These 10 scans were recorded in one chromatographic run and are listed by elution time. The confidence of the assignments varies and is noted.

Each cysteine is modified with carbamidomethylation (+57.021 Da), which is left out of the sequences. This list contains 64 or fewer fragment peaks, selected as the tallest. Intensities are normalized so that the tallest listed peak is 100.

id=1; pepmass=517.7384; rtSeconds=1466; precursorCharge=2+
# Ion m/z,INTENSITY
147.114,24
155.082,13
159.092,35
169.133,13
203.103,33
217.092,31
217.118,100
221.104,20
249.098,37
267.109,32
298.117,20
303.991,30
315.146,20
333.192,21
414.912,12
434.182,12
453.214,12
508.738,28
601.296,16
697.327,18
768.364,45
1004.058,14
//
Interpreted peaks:
768.364: y6
249.098: b2-H2O
159.092: Imm-W
267.109: b2
508.738: prec-H2O²⁺
147.114: y1
333.192: y2
697.327: y5
453.214: y7²⁺
434.182: b4-H2O
Best candidate: EHANSYWK
Confidence: strong
Alternatives: -
Backbone bonds with an ion: 5 of 7
Residues whose order the peaks leave open: N4-Y6

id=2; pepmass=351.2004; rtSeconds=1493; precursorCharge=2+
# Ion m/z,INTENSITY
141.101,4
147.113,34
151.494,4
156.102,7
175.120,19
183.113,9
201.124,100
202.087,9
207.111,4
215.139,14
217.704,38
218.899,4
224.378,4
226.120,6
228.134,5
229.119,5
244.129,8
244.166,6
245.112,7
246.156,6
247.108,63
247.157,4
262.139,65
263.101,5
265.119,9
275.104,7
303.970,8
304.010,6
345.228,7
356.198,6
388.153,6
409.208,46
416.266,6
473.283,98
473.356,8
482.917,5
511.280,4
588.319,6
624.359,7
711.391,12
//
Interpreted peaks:
201.124: a2
473.283: y5
175.120: y1
345.228: y3
416.266: y4
246.156: y2
228.134: int GAV
229.119: b2
Best candidate: DIGAVAR
Confidence: strong
Alternatives: -
Backbone bonds with an ion: 5 of 6
Residues whose order the peaks leave open: D1-I2

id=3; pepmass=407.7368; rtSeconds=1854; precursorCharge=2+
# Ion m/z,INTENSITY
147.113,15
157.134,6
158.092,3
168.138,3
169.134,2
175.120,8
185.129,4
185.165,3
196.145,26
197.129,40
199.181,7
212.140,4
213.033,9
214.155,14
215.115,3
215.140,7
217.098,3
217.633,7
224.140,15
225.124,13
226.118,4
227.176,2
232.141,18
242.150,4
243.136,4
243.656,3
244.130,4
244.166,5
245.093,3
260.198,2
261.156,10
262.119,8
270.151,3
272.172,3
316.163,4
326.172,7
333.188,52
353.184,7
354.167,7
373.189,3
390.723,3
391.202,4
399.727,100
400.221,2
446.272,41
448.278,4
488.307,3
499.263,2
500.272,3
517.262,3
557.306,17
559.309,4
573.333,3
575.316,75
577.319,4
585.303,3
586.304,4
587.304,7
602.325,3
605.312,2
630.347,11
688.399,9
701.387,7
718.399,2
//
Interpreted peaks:
147.113: y1
630.347: y6
701.387: y7
157.134: a2
244.166: y2
185.129: b2
517.262: y5
Best candidate: LALEGSPK
Confidence: weak
Alternatives: -

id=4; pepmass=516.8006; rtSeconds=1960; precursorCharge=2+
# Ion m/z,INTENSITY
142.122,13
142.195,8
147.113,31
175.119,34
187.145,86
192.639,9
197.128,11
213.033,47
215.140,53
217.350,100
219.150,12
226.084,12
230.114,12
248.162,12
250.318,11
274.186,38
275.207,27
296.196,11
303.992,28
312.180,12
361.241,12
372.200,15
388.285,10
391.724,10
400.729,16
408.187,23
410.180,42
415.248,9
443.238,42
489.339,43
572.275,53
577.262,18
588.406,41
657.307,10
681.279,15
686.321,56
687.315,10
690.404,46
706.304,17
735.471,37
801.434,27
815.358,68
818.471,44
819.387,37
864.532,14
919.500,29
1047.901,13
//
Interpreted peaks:
187.145: a2
215.140: b2
690.404: y6
818.471: y7
147.113: y1
919.500: y8
801.434: y7-NH3
400.729: y7-H2O²⁺
248.162: y2
361.241: y3
197.128: b2-H2O
Best candidate: ITQTVEITK
Confidence: strong
Alternatives: -
Backbone bonds with an ion: 6 of 8
Residues whose order the peaks leave open: T4-E6

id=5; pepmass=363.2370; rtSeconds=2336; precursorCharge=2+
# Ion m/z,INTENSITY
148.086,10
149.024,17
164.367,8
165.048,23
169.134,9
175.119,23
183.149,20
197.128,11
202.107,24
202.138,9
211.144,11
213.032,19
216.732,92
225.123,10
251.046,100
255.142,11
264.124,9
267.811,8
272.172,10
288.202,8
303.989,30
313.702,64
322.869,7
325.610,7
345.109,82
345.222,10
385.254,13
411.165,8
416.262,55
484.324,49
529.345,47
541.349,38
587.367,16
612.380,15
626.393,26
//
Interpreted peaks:
313.702: y6²⁺
416.262: y4
529.345: y5
626.393: y6
175.119: y1
197.128: b2
345.222: y3
169.134: a2
288.202: y2
Best candidate: VPIAGLR
Confidence: strong
Alternatives: -
Backbone bonds with an ion: 6 of 6
Residues whose order the peaks leave open: none

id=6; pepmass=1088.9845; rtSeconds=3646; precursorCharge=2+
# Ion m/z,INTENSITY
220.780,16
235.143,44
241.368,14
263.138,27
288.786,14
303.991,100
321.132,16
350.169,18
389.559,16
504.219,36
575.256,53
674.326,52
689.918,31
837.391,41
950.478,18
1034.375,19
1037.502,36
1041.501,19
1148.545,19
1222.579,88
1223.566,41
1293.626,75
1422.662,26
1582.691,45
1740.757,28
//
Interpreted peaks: no ion series assigned
Best candidate: unidentified

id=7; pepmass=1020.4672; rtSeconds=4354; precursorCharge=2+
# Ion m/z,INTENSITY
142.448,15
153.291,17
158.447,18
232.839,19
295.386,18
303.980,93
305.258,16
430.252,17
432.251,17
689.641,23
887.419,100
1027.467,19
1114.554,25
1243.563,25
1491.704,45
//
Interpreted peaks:
887.419: y8
1491.704: y13
1114.554: y10
432.251: y4
Best candidate: DYGNVTFENLPNDESIGR
Confidence: weak
Alternatives: -

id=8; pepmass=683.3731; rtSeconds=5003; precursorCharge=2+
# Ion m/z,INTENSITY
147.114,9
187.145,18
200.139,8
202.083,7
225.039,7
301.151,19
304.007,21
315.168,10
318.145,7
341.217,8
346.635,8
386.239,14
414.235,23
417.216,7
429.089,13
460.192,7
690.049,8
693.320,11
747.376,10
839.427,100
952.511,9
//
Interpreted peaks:
839.427: y7
414.235: b4
301.151: b3
386.239: a4
693.320: int PGVYEF
315.168: int SNL
952.511: y8
147.114: y1
341.217: int NLI
417.216: int PGVY
202.083: int SN
Best candidate: VSNLIPGVYEFK
Confidence: moderate
Alternatives: -

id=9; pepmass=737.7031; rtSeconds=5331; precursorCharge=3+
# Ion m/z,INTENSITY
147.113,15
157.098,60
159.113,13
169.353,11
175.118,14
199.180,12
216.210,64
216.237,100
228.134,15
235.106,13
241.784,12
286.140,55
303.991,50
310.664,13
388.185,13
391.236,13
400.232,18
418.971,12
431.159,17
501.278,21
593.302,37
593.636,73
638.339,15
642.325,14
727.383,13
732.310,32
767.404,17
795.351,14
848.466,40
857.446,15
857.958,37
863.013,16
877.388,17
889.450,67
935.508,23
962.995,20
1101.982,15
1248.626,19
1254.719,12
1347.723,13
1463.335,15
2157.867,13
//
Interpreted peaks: no ion series assigned
Best candidate: no confident match

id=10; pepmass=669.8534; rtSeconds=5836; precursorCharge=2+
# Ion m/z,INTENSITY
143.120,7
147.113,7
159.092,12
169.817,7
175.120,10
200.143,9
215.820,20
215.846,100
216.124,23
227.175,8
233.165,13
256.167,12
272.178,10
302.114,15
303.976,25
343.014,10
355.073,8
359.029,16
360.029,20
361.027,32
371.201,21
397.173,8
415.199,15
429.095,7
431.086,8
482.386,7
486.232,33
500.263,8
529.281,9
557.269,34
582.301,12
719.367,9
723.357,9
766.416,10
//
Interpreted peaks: no ion series assigned
Best candidate: unassigned

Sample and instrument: Species sampled: Danio rerio. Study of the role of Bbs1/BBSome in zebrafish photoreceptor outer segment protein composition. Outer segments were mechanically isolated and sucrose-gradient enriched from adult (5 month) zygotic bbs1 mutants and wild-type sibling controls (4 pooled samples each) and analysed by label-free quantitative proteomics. Outer segments isolated from dissected retinae, sucrose gradient enrichment, iST kit digestion (trypsin), iRT spike-in; nanoLC C18 (M-Class) on Q Exactive HF-X, DDA top20 HCD, label-free quantification. For digestion, trypsin was used. Precursors were fragmented using HCD.